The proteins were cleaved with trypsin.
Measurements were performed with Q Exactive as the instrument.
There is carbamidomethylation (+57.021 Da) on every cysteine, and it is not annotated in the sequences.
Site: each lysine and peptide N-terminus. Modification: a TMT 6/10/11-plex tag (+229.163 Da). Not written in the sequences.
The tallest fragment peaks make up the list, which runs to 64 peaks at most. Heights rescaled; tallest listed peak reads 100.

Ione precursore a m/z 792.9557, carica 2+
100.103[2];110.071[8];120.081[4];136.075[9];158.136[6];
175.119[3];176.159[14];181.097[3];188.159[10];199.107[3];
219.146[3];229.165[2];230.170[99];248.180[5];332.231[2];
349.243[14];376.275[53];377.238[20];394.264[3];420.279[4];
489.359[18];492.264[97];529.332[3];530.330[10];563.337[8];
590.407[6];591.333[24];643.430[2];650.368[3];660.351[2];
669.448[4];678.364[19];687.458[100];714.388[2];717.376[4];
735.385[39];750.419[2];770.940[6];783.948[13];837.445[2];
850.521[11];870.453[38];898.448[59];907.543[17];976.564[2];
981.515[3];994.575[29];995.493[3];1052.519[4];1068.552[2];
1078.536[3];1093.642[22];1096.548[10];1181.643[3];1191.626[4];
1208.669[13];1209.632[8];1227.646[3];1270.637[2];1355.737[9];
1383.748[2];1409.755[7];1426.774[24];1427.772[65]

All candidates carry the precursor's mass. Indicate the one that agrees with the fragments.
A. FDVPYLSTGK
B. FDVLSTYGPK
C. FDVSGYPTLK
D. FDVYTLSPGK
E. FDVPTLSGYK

C: FDVSGYPTLK. The b and y ions that match come to 8 for A, 8 for B, 18 for C, 8 for D and 8 for E.

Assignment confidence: confident
Ions assigned:
376.28,y1
489.36,y2
590.41,y3
687.46,y4
850.52,y5
907.54,y6
994.58,y7
1093.64,y8
1208.67,y9
377.24,b1
492.26,b2
591.33,b3
678.36,b4
735.39,b5
898.45,b6
995.49,b7
1096.55,b8
1209.63,b9
669.45,y4-H2O
976.56,y7-H2O
660.35,b4-H2O
717.38,b5-H2O
1078.54,b8-H2O
1191.63,b9-H2O
349.24,a1
563.34,a3
650.37,a4
870.45,a6
1068.55,a8
1181.64,a9
783.95,precursor-H2O(2+)
181.10,int(PT-H2O)
199.11,int(PT)
120.08,imm(F)
136.08,imm(Y)
230.17,cleaved tag